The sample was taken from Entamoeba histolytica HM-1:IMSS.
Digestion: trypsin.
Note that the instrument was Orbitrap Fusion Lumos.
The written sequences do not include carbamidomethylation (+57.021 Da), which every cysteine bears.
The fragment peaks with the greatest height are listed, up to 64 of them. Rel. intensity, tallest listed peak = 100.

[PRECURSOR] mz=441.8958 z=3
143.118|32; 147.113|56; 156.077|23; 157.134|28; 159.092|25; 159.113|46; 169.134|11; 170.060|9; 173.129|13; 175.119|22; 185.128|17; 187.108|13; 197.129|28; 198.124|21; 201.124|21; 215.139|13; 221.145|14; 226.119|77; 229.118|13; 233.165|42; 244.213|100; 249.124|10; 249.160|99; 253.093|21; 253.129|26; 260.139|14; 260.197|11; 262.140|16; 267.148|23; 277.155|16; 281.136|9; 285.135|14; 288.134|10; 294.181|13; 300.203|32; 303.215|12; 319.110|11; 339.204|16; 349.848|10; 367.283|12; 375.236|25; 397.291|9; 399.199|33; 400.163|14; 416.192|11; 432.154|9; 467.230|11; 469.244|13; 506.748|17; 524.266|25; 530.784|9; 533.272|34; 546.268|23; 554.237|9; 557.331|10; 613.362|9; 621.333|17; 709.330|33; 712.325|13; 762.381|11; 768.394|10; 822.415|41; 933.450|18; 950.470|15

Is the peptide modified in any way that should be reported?
No reportable modification.

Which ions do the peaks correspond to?
147.113  y1
262.140  y2
399.199  y3
546.268  y4
709.330  y5
822.415  y6
950.470  y7
524.266  y8++
349.848  y8+++
277.155  b2
933.450  y7-NH3
467.230  y7-NH3++
249.160  a2
339.204  internal PQI
400.163  internal FHD

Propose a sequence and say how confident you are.
LYPQIYFHDK
ID confidence: 99%